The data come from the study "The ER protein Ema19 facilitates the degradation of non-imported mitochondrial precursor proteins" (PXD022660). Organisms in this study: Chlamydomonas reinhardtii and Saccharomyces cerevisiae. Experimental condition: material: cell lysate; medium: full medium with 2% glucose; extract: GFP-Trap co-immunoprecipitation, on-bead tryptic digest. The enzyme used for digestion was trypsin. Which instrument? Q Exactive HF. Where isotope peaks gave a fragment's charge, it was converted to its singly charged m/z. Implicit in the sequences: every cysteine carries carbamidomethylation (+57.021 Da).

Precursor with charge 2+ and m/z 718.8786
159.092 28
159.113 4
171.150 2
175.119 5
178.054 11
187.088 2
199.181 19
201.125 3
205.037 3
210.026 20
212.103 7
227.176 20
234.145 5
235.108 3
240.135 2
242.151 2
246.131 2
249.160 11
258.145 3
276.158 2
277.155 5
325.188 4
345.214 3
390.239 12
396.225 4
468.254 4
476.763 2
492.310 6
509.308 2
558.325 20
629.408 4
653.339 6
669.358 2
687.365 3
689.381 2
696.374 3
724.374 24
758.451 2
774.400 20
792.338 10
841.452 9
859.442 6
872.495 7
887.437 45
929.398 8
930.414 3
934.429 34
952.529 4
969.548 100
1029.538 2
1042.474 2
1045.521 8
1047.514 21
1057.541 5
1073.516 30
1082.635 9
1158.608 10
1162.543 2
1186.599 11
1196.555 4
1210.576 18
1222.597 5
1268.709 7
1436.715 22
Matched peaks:
* 199.18 = a2
* 227.18 = b2
* 234.15 = y2
* 325.19 = PNI internal
* 390.24 = b3
* 558.33 = y5
* 669.36 = y6-H2O
* 687.37 = y6
* 774.40 = y7
* 934.43 = y8
* 1047.51 = y9
* 1210.58 = y10
Ranked matches: {"LLYLCSEPNISK": "99%"}
Modified residues: only the fixed ones | Molecular formula: C64H105N15O20S | Monoisotopic mass: 1435.7381 Da | Error: +3.2 ppm | Bonds covered: 7 of 11 | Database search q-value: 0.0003 | Residues the ladder does not order: P8-I10, S11-K12